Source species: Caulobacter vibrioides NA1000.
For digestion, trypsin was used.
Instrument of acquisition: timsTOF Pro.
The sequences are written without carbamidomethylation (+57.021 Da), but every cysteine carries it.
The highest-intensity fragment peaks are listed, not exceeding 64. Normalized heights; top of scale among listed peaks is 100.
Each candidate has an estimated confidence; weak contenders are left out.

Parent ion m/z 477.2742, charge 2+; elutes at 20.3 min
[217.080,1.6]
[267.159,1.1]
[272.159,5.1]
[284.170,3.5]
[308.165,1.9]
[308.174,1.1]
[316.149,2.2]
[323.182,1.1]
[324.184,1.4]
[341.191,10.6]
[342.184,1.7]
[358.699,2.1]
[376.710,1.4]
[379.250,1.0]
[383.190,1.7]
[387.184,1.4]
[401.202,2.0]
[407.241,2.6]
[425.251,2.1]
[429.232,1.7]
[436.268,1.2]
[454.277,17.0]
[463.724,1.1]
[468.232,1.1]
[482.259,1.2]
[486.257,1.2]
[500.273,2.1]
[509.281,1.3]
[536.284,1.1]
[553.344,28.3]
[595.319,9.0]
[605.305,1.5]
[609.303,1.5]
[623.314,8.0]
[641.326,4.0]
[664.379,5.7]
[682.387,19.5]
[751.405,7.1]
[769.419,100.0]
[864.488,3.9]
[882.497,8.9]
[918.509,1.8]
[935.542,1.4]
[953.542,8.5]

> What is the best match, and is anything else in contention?
ALSEVLGHK
Confidence: confident, 99%

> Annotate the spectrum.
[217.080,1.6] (int. SE)
[267.159,1.1] (unassigned)
[272.159,5.1] (b3)
[284.170,3.5] (y2)
[308.165,1.9] (unassigned)
[308.174,1.1] (int. LGH)
[316.149,2.2] (int. SEV)
[323.182,1.1] (y3-18)
[324.184,1.4] (unassigned)
[341.191,10.6] (y3)
[342.184,1.7] (unassigned)
[358.699,2.1] (unassigned)
[376.710,1.4] (unassigned)
[379.250,1.0] (unassigned)
[383.190,1.7] (b4-18)
[387.184,1.4] (unassigned)
[401.202,2.0] (b4)
[407.241,2.6] (int. VLGH)
[425.251,2.1] (unassigned)
[429.232,1.7] (int. LSEV)
[436.268,1.2] (y4-18)
[454.277,17.0] (y4)
[463.724,1.1] (unassigned)
[468.232,1.1] (unassigned)
[482.259,1.2] (b5-18)
[486.257,1.2] (unassigned)
[500.273,2.1] (b5)
[509.281,1.3] (unassigned)
[536.284,1.1] (unassigned)
[553.344,28.3] (y5)
[595.319,9.0] (unassigned)
[605.305,1.5] (unassigned)
[609.303,1.5] (unassigned)
[623.314,8.0] (unassigned)
[641.326,4.0] (unassigned)
[664.379,5.7] (y6-18)
[682.387,19.5] (y6)
[751.405,7.1] (y7-18)
[769.419,100.0] (y7)
[864.488,3.9] (y8-18)
[882.497,8.9] (y8)
[918.509,1.8] (unassigned)
[935.542,1.4] (unassigned)
[953.542,8.5] (p)